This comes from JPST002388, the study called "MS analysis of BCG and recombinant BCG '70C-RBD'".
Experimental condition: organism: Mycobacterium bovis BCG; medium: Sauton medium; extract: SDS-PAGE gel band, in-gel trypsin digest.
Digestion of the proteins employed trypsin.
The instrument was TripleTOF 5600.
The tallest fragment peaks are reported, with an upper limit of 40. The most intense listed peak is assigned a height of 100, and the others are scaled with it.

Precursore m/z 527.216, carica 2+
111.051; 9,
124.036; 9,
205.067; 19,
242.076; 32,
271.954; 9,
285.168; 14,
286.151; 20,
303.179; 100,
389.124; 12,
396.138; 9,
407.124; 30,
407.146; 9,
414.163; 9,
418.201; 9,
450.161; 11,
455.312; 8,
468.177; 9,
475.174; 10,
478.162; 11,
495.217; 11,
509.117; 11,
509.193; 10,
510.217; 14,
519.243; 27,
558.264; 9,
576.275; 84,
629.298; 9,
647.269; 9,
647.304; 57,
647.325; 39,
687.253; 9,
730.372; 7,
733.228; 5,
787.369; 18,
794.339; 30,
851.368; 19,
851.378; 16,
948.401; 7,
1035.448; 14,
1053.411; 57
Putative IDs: {"DSGM(+15.99)AGTDQR": 0.99}
PTMs: oxidation on M4; Formula: C38H64N14O19S; Calculated monoisotopic mass: 1052.4193 Da; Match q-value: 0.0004; Residues the ladder does not order: D1-S2, Q9-R10
What each peak is:
242.076,b3-H2O
285.168,y2-H2O
286.151,y2-NH3
303.179,y2
407.124,b4
414.163,b5-CH4SO
418.201,y3
478.162,b5
495.217,parent-CH4SO(2+)
519.243,y4
558.264,y5-H2O
576.275,y5
629.298,y6-H2O
647.304,y6
687.253,b8-CH4SO
787.369,y8-CH4SO
794.339,y7
851.368,y8